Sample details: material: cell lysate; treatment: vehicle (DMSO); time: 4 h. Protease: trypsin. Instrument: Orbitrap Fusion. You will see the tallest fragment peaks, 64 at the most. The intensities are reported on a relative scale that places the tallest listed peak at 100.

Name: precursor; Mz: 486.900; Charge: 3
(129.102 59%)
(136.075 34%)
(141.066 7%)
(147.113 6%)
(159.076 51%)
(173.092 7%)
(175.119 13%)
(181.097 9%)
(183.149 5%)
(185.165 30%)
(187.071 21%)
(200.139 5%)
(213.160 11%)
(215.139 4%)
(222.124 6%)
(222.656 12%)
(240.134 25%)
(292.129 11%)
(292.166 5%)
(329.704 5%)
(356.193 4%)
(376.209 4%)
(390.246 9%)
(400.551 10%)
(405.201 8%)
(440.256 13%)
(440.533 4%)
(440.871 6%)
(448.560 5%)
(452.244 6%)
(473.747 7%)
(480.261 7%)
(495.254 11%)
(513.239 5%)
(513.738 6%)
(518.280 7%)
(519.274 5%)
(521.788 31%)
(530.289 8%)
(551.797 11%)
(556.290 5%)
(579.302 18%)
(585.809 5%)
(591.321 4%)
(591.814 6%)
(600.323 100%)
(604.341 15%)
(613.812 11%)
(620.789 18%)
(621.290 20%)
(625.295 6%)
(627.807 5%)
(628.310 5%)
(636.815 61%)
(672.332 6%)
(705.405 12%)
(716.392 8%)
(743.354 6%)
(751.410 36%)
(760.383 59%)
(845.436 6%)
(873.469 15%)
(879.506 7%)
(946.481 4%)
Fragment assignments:
636.82,y_10^2+
159.08,a_2
751.41,y_6
136.08,immonium Y
521.79,y_8^2+
187.07,b_2
579.30,y_9^2+
604.34,y_5
175.12,y_1
440.26,y_7^2+
390.25,y_3
879.51,y_7
672.33,y_11^2+
628.31,y_10-H2O^2+ isotope
448.56,y_11^3+
627.81,y_10-H2O^2+
376.21,y_6^2+
Candidate: DADDYKFS[Formyl]VSKR (85%)
Formula: C63H95N17O23
Bond coverage: 9 of 11
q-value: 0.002
Protein: Cell wall-binding repeat protein (CLOSTASPAR_06705, C0DBP8)
Residues: 481-492
Taxon: [Clostridium] asparagiforme